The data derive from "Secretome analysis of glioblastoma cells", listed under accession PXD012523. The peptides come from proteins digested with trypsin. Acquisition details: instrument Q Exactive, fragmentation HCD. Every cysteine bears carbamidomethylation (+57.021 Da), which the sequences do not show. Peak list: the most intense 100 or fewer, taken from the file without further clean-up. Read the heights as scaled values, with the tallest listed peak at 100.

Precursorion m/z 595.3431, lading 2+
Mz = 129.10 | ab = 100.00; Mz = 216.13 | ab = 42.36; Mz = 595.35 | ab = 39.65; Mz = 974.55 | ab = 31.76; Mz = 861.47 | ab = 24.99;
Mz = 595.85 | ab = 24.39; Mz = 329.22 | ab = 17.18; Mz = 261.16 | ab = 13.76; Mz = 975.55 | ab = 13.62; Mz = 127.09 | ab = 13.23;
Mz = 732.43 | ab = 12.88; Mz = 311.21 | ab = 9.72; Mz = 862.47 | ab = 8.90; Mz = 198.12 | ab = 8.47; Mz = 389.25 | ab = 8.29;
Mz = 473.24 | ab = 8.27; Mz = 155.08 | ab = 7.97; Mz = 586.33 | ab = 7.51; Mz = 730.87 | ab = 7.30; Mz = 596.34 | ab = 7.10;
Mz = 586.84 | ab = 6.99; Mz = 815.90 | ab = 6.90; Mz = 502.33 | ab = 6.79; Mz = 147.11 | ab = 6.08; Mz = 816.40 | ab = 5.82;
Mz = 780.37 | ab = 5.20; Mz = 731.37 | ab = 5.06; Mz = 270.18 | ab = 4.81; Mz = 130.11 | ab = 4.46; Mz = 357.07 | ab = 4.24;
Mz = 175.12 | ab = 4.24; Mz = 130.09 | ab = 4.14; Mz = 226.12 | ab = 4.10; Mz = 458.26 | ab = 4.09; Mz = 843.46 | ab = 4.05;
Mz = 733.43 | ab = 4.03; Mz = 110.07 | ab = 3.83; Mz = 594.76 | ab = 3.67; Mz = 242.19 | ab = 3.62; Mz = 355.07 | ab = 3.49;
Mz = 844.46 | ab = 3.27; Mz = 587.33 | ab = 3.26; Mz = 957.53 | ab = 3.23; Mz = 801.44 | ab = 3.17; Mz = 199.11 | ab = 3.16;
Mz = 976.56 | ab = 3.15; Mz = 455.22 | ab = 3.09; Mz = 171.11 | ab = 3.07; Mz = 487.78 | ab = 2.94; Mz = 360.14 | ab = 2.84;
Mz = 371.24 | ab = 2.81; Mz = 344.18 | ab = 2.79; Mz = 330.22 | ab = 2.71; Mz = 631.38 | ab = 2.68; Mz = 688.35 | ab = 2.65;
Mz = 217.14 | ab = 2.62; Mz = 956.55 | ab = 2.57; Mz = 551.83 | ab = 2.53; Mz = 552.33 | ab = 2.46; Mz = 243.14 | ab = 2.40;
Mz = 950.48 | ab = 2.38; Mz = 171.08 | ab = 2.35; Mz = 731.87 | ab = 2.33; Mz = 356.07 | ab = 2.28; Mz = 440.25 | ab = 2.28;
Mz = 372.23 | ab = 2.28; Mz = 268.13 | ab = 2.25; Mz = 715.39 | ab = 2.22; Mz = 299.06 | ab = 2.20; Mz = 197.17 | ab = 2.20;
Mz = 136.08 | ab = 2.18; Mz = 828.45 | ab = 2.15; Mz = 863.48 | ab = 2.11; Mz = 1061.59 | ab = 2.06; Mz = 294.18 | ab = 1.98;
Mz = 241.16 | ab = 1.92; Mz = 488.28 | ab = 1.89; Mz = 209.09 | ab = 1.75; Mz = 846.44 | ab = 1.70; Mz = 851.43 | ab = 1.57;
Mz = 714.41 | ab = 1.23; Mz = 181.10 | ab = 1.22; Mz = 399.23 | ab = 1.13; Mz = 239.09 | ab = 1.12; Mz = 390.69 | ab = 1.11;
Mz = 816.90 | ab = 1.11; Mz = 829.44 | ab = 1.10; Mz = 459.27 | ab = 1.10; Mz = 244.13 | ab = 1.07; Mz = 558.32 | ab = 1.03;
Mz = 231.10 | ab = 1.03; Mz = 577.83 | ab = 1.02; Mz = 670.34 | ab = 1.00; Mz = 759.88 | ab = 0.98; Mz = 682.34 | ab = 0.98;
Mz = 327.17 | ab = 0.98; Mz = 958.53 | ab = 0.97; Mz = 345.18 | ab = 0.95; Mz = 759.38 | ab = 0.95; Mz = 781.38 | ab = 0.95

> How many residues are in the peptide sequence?
The peptide has 10 residues.

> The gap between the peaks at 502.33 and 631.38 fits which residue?
gap=129.05; residue=glutamate (E); residue mass=129.04

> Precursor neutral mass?
1188.672 Da, calculated as (m/z − 1.00728) × 2.

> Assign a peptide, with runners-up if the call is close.
SKIETEIKNK
Conf.: high

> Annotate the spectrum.
y1-H2O 129.10 | y1-NH3 130.09 | y1-H2O isotope 130.11 | y1 147.11 | b2-H2O 198.12 | b2-NH3 199.11 | b2 216.13 | b2 isotope 217.14 | ET internal 231.10 | KI internal 242.19 | y2-NH3 244.13 | y2 261.16 | b3-H2O 311.21 | b3 329.22 | b3 isotope 330.22 | IET internal 344.18 | ETE internal 360.14 | y3-H2O 371.24 | y3-NH3 372.23 | y3 389.25 | b4-H2O 440.25 | b4 458.26 | b4 isotope 459.27 | y8²⁺ 487.78 | y8²⁺ isotope 488.28 | y4 502.33 | y9²⁺ 551.83 | y9²⁺ isotope 552.33 | precursor²⁺ 595.35 | precursor²⁺ isotope 595.85 | precursor²⁺ 2nd isotope 596.34 | y5 631.38 | b6-H2O 670.34 | b6 688.35 | y6-H2O 714.41 | y6-NH3 715.39 | y6 732.43 | y6 isotope 733.43 | b7 801.44 | y7-H2O 843.46 | y7-H2O isotope 844.46 | y7 861.47 | y7 isotope 862.47 | y7 2nd isotope 863.48 | y8-H2O 956.55 | y8-NH3 957.53 | y8-NH3 isotope 958.53 | y8 974.55 | y8 isotope 975.55 | y8 2nd isotope 976.56

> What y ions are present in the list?
y1, y2, y3, y4, y5, y6, y7, y8 and y9.

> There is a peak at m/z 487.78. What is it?
m/z: 487.78 | Ion: y8²⁺ | Description: the last 8 residues (IETEIKNK), charge 2+

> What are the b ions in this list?
b2, b3, b4, b6 and b7.

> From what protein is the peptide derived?
Calcyclin-binding protein (CACYBP, Q9HB71), residues 34 to 43.